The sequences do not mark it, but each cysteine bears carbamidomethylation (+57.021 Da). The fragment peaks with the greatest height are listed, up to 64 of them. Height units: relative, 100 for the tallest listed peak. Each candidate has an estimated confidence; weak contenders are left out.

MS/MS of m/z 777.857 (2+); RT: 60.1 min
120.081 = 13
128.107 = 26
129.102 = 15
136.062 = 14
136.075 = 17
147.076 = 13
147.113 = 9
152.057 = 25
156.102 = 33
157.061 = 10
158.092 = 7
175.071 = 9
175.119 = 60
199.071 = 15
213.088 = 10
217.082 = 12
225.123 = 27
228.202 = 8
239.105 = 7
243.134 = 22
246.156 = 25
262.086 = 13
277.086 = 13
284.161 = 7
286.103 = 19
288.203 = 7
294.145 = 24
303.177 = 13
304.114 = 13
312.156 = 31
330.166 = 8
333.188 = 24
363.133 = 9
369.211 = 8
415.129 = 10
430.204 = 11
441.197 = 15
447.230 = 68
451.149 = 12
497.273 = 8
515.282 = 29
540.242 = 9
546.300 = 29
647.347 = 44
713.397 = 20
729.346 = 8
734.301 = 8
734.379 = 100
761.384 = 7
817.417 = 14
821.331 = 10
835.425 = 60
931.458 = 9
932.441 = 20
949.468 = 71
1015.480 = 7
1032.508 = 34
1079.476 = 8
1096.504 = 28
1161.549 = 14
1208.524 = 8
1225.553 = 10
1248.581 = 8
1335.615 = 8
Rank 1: (+42.01)-LSSEM(+15.99)NTSTVNSAR (prob. 0.90)
Matched intensity: 78%
Cleavages seen: 13 of 13
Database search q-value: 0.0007
Protein match: Lamin-B1 (LMNB1, P20700)
Location: 277-290
Protein's organism: Homo sapiens
Measured neutral mass: 1553.699 Da
Peak labels:
128.11	a(1)
147.08	SS-CO internal
156.10	b(1)
157.06	SS-H2O internal
158.09	y(1)-NH3
175.07	SS internal
175.12	y(1)
199.07	SE-H2O internal
217.08	SE internal
225.12	b(2)-H2O
243.13	b(2)
246.16	y(2)
262.09	M(+15.99)N internal
277.09	EM(+15.99) internal
286.10	SSE-H2O internal
304.11	SSE internal
312.16	b(3)-H2O
330.17	b(3)
333.19	y(3)
363.13	M(+15.99)NT internal
430.20	y(4)-NH3
441.20	b(4)-H2O
447.23	y(4)
451.15	SSEM(+15.99) internal
540.24	y(10)-NH3++
546.30	y(5)
647.35	y(6)
734.38	y(7)
817.42	y(8)-H2O
821.33	b(7)
835.43	y(8)
931.46	y(9)-H2O
932.44	y(9)-NH3
949.47	y(9)
1032.51	y(10)-CH4SO
1079.48	y(10)-NH3
1096.50	y(10)
1161.55	y(11)-CH4SO
1208.52	y(11)-NH3
1225.55	y(11)
1248.58	y(12)-CH4SO
1335.62	y(13)-CH4SO

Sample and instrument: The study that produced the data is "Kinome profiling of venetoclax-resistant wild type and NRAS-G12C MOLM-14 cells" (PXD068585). The sample under study is from Homo sapiens. The sample: strain: MOLM-14; material: cells; genotype: NRAS G12C; extract: multiplexed kinase inhibitor bead enrichment. Digestion was done with trypsin. Tandem mass spectra were obtained on Q Exactive HF by means of HCD fragmentation.